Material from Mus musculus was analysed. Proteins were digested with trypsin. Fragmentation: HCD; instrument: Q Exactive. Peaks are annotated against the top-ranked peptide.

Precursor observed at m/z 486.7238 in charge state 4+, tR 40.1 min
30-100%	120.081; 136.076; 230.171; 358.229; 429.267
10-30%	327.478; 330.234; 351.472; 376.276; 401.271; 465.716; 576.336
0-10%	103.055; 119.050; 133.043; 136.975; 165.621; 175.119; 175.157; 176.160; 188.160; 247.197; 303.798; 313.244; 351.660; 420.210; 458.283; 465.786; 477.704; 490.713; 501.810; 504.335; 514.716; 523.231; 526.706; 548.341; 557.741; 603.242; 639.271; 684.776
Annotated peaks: 376.276: y1 +K[+229.1629]; 504.335: y2 +Q; 465.716: y5(2+) +VE[+37.9469]C[+57.0215]; 523.231: y6(2+) +D; 603.242: y7(2+) +C[+57.0215]; 684.776: y8(2+) +Y; 358.229: b1 +[+229.1629]-Q; 429.267: b2 +A; 576.336: b3 +F; 514.716: y6-NH3(2+); 330.234: a1; 401.271: a2; 548.341: a3; 120.081: imm F; 133.043: imm C(cam); 136.076: imm Y; 230.171: tag ion
Putative peptide: [+229.1629]-QAFYC[+57.0215]DVEC[+57.0215]QK[+229.1629] with a calcium ion in place of two protons (+37.947 Da) (unlocalised)
Probability correct: 0.90
Other possibilities: none in contention
Protein: N-lysine methyltransferase SMYD2 (Smyd2, Q8R5A0); Organism: Mus musculus; Neutral mass: 1942.866 Da